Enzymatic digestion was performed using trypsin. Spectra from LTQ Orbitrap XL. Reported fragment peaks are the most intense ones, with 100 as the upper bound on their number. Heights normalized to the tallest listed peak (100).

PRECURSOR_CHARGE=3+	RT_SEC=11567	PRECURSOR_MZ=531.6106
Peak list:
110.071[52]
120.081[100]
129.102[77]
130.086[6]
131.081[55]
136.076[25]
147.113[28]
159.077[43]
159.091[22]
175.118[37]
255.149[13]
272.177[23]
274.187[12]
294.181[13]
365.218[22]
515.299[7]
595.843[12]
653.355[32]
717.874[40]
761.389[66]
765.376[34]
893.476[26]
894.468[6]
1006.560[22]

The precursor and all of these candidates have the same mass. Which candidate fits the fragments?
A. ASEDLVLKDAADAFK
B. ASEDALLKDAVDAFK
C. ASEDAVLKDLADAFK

(B)

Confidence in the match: 99%
Assignments: 120.081 (imm(F)), 129.102 (y1-H2O), 130.086 (y1-NH3), 131.081 (a2), 147.113 (y1), 159.077 (b2), 294.181 (y2), 365.218 (y3), 595.843 (y11++), 653.355 (y12++), 717.874 (y13++), 761.389 (y14++), 765.376 (y7), 893.476 (y8), 1006.560 (y9)